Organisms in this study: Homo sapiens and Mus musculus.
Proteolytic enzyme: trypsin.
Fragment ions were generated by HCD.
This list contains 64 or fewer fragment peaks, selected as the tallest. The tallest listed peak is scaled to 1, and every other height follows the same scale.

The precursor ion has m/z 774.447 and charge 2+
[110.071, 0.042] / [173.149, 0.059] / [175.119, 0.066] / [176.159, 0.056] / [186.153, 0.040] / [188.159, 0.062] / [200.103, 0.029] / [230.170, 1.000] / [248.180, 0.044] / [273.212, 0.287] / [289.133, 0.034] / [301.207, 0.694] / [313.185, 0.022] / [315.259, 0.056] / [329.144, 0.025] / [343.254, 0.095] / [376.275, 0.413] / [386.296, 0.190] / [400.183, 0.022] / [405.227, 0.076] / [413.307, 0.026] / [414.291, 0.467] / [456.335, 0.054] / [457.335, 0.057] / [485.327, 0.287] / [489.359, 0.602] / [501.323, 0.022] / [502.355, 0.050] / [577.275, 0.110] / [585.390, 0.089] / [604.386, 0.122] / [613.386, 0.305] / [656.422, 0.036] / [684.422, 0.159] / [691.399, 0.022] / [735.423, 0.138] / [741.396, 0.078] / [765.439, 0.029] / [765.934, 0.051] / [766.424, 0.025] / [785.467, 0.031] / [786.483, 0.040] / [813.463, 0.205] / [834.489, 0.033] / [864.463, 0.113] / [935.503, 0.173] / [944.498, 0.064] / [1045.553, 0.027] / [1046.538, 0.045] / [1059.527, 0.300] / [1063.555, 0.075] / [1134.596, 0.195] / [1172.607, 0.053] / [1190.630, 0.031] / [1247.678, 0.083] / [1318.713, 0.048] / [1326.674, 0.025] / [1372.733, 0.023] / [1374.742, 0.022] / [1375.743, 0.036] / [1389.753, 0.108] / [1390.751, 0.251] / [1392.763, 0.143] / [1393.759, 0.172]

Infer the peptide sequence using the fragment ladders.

The neutral mass calculated from the precursor m/z 774.447 and charge 2+ is 1546.879 Da.

Start at 19.018 (water plus a proton) and follow the y series from the C-terminus:
y1 376.275: +357.257 = K(+229.16)
y2 489.359: +113.084 = L/I
y3 604.386: +115.027 = D
y4 735.423: +131.037 = M
y5 864.463: +129.040 = E
y6 935.503: +71.040 = A
y7 1063.555: +128.052 = Q
y8 1134.596: +71.041 = A
y9 1247.678: +113.082 = L/I
Delta (MH+ - last y): 300.21 = A with the terminal +229.16

b series, N-terminal end first, starting from the mass of a proton (1.007):
b1 301.207: +300.200 = A with the terminal +229.16
b2 414.291: +113.084 = L/I
b3 485.327: +71.036 = A
b4 613.386: +128.059 = Q
b5 684.422: +71.036 = A
b6 813.463: +129.041 = E
b7 944.498: +131.035 = M
b8 1059.527: +115.029 = D
b9 1172.607: +113.080 = L/I
The last b ion falls 357.27 short of MH+ minus water, which corresponds to K(+229.16)

The matching peptide is [+229.1629]-AIAQAEMDLK[+229.1629]; 1546.879 Da is its calculated mass. The ladders do not distinguish L from I.

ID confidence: very strong
Assigned peaks:
| m/z | ion |
|---|---|
| 200.103 | internal AQ |
| 230.170 | cleaved tag |
| 273.212 | a(1) |
| 301.207 | b(1) |
| 313.185 | internal IAQ |
| 329.144 | internal QAE |
| 376.275 | y(1) |
| 386.296 | a(2) |
| 400.183 | internal AQAE |
| 414.291 | b(2) |
| 457.335 | a(3) |
| 485.327 | b(3) |
| 489.359 | y(2) |
| 585.390 | a(4) |
| 604.386 | y(3) |
| 613.386 | b(4) |
| 656.422 | a(5) |
| 684.422 | b(5) |
| 735.423 | y(4) |
| 765.439 | p-H2O²⁺ |
| 765.934 | p-NH3²⁺ |
| 785.467 | a(6) |
| 813.463 | b(6) |
| 864.463 | y(5) |
| 935.503 | y(6) |
| 944.498 | b(7) |
| 1045.553 | y(7)-H2O |
| 1046.538 | y(7)-NH3 |
| 1059.527 | b(8) |
| 1063.555 | y(7) |
| 1134.596 | y(8) |
| 1172.607 | b(9) |
| 1247.678 | y(9) |